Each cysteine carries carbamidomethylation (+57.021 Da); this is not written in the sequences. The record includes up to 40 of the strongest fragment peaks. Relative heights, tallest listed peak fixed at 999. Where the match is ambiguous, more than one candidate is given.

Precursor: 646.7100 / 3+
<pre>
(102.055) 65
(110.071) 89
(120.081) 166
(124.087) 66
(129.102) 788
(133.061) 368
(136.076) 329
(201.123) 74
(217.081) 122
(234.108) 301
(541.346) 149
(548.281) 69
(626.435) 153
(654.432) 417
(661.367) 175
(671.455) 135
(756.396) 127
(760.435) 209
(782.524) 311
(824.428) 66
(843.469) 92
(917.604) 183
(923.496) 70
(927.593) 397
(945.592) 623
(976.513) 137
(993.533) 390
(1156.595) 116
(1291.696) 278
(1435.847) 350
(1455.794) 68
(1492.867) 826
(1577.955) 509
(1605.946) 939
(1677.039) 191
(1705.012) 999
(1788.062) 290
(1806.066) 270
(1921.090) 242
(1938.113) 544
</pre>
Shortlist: {"RGILTLKYPIEHGIITN": "fairly confident"}
PTMs: none
Calculated mass: 1937.1098 Da
Precursor error: -0.9 ppm
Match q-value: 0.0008
Measured neutral mass: 1937.108 Da
Residues the ladder does not order: R1-T5, P9-I15
Identified fragments:
- 102.055: imm E
- 110.071: imm H
- 133.061: y1+
- 136.076: imm Y
- 217.081: y2-NH3+
- 234.108: y2+
- 541.346: b5+
- 626.435: a6+
- 654.432: b6+
- 782.524: b7+
- 945.592: b8+
- 976.513: y9-NH3+
- 993.533: y9+
- 1156.595: y10+
- 1705.012: b15+
- 1788.062: b16-H2O+
- 1806.066: b16+
- 1938.113: precursor+

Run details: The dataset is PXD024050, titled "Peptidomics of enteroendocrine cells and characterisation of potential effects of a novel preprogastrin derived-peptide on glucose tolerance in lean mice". Organism: Mus musculus. Peptidomics of mouse enteroendocrine cells (FACS-purified NeuroD1/YFP-positive cells), gastrointestinal tissue and primary intestinal culture supernatants to identify novel gut-derived peptides. Designs include regional comparison along the gut, basal versus forskolin/IBMX/glucose-stimulated secretion, and lean versus high fat diet-fed mice. Selected candidate peptides were then tested in vivo for effects on glucose tolerance. Protease treatment was omitted before the peptides were measured. Instrument: Q Exactive.